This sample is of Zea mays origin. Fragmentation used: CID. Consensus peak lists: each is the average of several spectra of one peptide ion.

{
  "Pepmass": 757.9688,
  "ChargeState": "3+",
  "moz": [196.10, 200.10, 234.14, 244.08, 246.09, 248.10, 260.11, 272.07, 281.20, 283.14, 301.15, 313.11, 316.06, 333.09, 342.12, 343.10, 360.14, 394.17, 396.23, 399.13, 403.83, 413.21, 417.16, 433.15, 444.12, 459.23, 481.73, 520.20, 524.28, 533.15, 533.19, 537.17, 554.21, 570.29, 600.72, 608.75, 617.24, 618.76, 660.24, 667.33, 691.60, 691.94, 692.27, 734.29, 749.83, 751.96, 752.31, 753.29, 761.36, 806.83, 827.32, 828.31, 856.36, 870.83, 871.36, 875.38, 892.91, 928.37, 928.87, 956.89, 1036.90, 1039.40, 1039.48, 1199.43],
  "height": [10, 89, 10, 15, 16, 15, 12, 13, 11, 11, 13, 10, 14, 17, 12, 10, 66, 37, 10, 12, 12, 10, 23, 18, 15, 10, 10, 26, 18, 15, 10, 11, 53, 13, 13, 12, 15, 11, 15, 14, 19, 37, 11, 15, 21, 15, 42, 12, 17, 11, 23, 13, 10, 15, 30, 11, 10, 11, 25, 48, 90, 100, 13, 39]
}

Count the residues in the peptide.
A total of 20 residues.

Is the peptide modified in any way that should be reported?
Yes, namely carbamidomethylation on C3, carbamidomethylation on C12, carbamidomethylation on C15, carbamidomethylation on C17 and carbamidomethylation on C18.

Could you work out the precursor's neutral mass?
2270.885 Da, where the mass equals 3 times (m/z − 1.00728).

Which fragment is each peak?
234.14 is y2, 394.17 is y3, 554.21 is y4, 827.32 is y6, 1039.40 is y8, 520.20 is y8++, 1199.43 is y9, 806.83 is y13++, 928.37 is y16++, 956.89 is y17++, 1036.90 is y18++, 691.60 is y18+++, 734.29 is y19+++, 200.10 is b2, 360.14 is b3, 417.16 is b4, 660.24 is b7, 617.24 is b12++, 537.17 is y4-NH3, 342.12 is b3-H2O, 343.10 is b3-NH3, 399.13 is b4-H2O, 608.75 is b12-NH3++, 751.96 is precursor-H2O+++, 752.31 is precursor-NH3+++, 301.15 is internal-DGK, 333.09 is internal-C[+57.0215]GD, 459.23 is internal-GKLC[+57.0215], 533.15 is internal-C[+57.0215]PDC[+57.0215], 691.94 is y18+++ isotope, 692.27 is y18+++ 2nd isotope, 828.31 is y6 isotope, 928.87 is y16++ isotope

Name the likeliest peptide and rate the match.
AQC[+57.0215]GDGADGKLC[+57.0215]PDC[+57.0215]LC[+57.0215]C[+57.0215]SK (99%)